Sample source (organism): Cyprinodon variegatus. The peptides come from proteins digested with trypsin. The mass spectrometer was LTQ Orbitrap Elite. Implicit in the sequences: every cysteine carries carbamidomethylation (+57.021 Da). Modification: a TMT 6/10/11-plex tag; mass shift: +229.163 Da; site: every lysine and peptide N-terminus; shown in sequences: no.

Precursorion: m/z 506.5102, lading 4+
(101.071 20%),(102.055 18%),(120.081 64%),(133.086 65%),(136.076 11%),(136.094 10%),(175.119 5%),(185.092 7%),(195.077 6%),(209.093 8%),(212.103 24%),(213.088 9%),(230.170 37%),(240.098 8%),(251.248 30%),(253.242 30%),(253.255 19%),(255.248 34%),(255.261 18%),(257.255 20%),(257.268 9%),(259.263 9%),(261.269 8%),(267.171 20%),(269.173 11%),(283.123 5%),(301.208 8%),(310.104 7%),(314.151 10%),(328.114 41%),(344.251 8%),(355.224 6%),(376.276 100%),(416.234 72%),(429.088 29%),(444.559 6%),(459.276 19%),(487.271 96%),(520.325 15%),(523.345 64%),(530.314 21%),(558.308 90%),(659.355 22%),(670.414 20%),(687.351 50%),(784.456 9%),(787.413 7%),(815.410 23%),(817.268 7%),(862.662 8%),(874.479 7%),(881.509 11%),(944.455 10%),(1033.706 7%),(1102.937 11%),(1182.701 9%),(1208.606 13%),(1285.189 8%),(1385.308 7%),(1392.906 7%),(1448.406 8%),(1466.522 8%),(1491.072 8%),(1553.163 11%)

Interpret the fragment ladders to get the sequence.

Neutral precursor mass: 2022.012 Da, from m/z 506.5102 at charge 4+.

From the C-terminus, the y series, with water plus one proton (19.018) as its origin:
y1 376.276: +357.258 = K(+229.16)
y2 523.345: +147.069 = F
y3 670.414: +147.069 = F
y4 784.456: +114.042 = N
y5 881.509: +97.053 = P
y(n) 1208.606: +327.097 = a gap, left open
The last y ion falls 814.41 short of MH+, which corresponds to a gap, left open

For the b series, read from the N-terminus and start from a proton (1.007):
b1 301.208: +300.201 = A with the terminal +229.16
b2 416.234: +115.026 = D
b3 487.271: +71.037 = A
b4 558.308: +71.037 = A
b5 687.351: +129.043 = E
b6 815.410: +128.059 = Q

From these steps alone: ADAAEQ[327.097 Da]PNFFK.

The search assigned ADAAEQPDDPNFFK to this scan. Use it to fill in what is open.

327.097 Da is PDD, whose residues add up to 327.107.
Whole peptide: calculated 2022.010 Da, measured 2022.012.

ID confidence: firm
Marked peaks: 101.071: imm(Q) | 102.055: imm(E) | 120.081: imm(F) | 185.092: PD-CO internal | 212.103: PN internal | 213.088: PD internal | 230.170: whole tag | 301.208: b1 | 328.114: PDD internal | 376.276: y1 | 416.234: b2 | 459.276: a3 | 487.271: b3 | 523.345: y2 | 530.314: a4 | 558.308: b4 | 659.355: a5 | 670.414: y3 | 687.351: b5 | 784.456: y4 | 787.413: a6 | 815.410: b6 | 881.509: y5 | 1208.606: y8